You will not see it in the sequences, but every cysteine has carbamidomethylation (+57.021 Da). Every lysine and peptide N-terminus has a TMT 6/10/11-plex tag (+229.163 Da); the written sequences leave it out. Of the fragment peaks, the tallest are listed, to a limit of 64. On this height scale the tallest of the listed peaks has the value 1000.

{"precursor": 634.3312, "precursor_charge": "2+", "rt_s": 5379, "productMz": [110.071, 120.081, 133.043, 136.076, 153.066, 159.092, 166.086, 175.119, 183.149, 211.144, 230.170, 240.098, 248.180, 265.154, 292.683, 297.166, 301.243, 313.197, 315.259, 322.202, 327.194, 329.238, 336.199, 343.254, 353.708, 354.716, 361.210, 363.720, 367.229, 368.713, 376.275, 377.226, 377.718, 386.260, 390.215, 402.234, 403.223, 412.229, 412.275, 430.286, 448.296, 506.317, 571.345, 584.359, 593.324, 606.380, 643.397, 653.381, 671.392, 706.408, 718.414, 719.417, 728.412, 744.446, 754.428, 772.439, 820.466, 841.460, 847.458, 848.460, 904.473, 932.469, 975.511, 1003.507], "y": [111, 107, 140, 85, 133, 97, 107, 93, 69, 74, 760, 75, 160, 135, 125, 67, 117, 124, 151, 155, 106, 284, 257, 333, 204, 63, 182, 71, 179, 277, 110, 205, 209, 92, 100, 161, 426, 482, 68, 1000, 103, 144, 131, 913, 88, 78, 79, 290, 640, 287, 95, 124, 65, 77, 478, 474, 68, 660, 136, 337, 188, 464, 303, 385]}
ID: VTPGSTCAVF, confident, 99%
Molecular formula: C53[13C]4H91N12[15N]O17S
Calculated monoisotopic mass: 1266.6481 Da
Precursor mass error: -0.2 ppm
Matched intensity: 49%
Cleavages seen: 8 of 9
Cleavage: one end was not made by the enzyme
Residues the ladder does not order: P3-G4
Identified fragments:
mz,ion
166.086,y1 +F
265.154,y2 +V
329.238,b1 +V
430.286,b2 +T
584.359,b4 +PG
671.392,b5 +S
772.439,b6 +T
932.469,b7 +C
1003.507,b8 +A
412.275,b2-H2O
653.381,b5-H2O
754.428,b6-H2O
301.243,a1
643.397,a5
744.446,a6
904.473,a7
975.511,a8
120.081,immonium F
133.043,immonium C(cam)
230.170,cleaved tag

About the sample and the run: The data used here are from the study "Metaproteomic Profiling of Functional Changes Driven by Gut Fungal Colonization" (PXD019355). The analysed material came from Mus musculus. Sample details: material: jejunal tissue. The digestion used trypsin. Fragmentation was carried out by HCD, with Orbitrap Fusion Lumos as the instrument.